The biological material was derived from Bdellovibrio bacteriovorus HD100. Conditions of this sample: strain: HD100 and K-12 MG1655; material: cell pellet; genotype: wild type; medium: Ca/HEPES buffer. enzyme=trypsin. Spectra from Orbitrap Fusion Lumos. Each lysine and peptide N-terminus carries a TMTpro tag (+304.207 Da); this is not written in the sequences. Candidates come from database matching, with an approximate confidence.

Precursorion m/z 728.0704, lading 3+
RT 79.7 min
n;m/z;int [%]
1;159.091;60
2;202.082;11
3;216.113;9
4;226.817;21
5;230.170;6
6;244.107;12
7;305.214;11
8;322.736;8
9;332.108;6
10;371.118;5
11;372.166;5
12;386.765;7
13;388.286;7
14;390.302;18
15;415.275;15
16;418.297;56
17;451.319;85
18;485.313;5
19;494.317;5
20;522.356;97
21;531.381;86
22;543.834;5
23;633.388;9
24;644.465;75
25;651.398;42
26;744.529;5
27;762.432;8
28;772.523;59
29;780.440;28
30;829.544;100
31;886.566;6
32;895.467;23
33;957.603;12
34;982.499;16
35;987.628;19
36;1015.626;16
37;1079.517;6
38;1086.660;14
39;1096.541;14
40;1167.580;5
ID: IILQGWANSDEEAK - 99%
PTMs: only the fixed ones | Chemical formula: C85[13C]14H158N20[15N]4O30 | Error: -1.5 ppm | Bonds covered: 13 of 13 | Protein match: Putative pilus assembly transmembrane protein (PilQ, Q6MRH2) | Protein positions: 211-224 | Organism: Bdellovibrio bacteriovorus | Measured neutral mass: 2181.189 Da | Residues whose order the peaks leave open: none
Ions assigned: 159.091 immonium W; 202.082 NS internal; 216.113 GW-CO internal; 244.107 GW internal; 305.214 tag ion; 332.108 SDE internal; 372.166 QGW internal; 390.302 a1; 418.297 b1; 451.319 y1; 522.356 y2; 531.381 b2; 633.388 y3-H2O; 644.465 b3; 651.398 y3; 744.529 a4; 762.432 y4-H2O; 772.523 b4; 780.440 y4; 829.544 b5; 895.467 y5; 982.499 y6; 987.628 a6; 1015.626 b6; 1079.517 y7-NH3; 1086.660 b7; 1096.541 y7; 1167.580 y8